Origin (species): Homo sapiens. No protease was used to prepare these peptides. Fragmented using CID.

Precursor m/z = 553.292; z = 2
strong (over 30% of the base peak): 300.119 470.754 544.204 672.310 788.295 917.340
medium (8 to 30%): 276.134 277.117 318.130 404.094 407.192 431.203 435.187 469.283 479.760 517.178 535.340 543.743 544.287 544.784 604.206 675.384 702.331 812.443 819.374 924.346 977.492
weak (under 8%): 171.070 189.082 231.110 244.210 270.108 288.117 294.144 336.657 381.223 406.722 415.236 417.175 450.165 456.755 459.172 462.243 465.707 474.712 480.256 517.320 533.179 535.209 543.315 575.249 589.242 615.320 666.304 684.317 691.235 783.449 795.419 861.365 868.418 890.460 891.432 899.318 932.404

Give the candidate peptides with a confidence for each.
KSFQAIHQF (prob. 0.99)

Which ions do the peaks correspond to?
mz,ion
276.134,y2-H2O
277.117,y2-NH3
294.144,y2
406.722,b7(2+)
431.203,y3
462.243,b8-NH3(2+)
470.754,b8(2+)
544.287,y4
544.784,parent-NH3(2+)
615.320,y5
675.384,b6
795.419,b7-NH3
812.443,b7
890.460,y7
977.492,y8
Another precursor seems to contribute: ASEFPGAQHY [z=2] - b3 288.117, b4 435.187, y6 672.310, y7 819.374